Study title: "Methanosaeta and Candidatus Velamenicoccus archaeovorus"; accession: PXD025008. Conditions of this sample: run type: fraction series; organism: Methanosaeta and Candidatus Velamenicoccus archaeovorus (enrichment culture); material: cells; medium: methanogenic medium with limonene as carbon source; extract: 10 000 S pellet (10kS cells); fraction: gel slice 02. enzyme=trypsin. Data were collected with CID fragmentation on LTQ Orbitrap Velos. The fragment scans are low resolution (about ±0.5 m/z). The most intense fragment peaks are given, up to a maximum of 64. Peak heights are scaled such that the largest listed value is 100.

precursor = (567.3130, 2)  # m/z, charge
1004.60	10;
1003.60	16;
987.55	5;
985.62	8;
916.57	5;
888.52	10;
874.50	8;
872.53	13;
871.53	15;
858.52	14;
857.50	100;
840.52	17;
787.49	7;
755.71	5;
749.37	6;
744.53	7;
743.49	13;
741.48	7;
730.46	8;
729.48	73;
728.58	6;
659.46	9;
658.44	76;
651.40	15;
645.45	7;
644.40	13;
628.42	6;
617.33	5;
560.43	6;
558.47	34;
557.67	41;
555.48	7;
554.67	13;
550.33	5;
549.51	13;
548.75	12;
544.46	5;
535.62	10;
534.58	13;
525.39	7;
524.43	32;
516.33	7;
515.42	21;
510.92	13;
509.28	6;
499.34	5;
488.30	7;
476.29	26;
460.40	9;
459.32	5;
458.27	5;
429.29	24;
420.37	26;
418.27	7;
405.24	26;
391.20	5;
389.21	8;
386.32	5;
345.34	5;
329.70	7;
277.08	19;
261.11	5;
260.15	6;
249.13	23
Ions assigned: 658.44 [y6]; 329.70 [y6++]; 729.48 [y7]; 857.50 [y8]; 429.29 [y8++]; 510.92 [y9++]; 277.08 [b2]; 405.24 [b3]; 476.29 [b4]; 874.50 [b8]; 987.55 [b9]; 840.52 [y8-NH3]; 420.37 [y8-H2O++]; 458.27 [b4-H2O]; 741.48 [b7-H2O]; 249.13 [a2]; 644.40 [a6]; 659.46 [y6 iso1]; 730.46 [y7 iso1]; 858.52 [y8 iso1]
Best match: LYQAPVSDLK
ID confidence: almost certain
PTMs: none
Molecular formula: C52H84N12O16
Monoisotopic mass: 1132.6128 Da
Error: -1.2 ppm
Bonds covered: 6 of 9
Measured neutral mass: 1132.611 Da
Stretches of unproven order: P5-D8